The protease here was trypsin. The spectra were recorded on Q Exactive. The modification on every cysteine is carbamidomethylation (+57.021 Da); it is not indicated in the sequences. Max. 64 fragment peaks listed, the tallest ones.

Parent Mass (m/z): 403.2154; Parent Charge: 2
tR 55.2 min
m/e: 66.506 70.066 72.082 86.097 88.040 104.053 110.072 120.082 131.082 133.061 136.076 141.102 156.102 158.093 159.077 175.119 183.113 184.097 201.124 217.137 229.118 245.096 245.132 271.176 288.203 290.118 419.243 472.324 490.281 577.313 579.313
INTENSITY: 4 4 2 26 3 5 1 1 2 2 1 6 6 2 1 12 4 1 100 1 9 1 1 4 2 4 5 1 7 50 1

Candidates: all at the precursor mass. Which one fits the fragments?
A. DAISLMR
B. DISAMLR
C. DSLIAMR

Choice B, DISAMLR. The number of matched b and y ions is 2 for A, 6 for B and 2 for C.

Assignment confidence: near certain
Assignments: 86.097 is Imm-L/I, 88.040 is a1, 104.053 is Imm-M, 131.082 is int(SA-CO), 158.093 is y1-NH3, 159.077 is int(SA), 175.119 is y1, 201.124 is a2, 217.137 is int(ML-CO), 229.118 is b2, 245.132 is int(ML), 271.176 is y2-NH3, 288.203 is y2, 290.118 is int(SAM), 419.243 is y3, 490.281 is y4, 577.313 is y5